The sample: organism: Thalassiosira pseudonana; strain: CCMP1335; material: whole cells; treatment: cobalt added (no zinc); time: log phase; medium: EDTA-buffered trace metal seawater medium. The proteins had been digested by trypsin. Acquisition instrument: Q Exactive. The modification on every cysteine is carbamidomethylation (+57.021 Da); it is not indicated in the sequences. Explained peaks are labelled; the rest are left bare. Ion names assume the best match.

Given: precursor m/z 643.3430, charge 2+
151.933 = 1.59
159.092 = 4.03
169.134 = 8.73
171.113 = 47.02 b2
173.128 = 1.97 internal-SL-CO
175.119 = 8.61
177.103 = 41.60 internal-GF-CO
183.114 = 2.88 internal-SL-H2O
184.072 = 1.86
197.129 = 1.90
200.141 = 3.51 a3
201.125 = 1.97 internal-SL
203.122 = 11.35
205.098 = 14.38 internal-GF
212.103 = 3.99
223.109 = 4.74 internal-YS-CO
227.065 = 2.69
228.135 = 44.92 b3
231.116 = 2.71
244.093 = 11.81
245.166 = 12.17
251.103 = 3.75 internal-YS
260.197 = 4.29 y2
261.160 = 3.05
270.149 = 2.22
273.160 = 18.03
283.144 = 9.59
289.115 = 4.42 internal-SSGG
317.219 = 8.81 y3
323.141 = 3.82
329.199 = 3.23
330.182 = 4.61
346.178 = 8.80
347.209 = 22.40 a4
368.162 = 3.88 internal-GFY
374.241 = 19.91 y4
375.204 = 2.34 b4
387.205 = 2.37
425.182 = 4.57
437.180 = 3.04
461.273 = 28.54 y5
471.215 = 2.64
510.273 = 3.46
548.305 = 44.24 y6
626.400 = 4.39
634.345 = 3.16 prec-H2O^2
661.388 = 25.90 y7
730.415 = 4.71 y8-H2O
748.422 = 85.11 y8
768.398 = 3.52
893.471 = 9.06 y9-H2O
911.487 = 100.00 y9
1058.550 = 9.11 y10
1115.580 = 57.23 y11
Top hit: GIGFYSLSSGGIK
Probability: 0.99
Molecular formula: C59H92N14O18; Precursor error: +0.0 ppm; Matched intensity: 80%; Precursor neutral mass: 1284.671 Da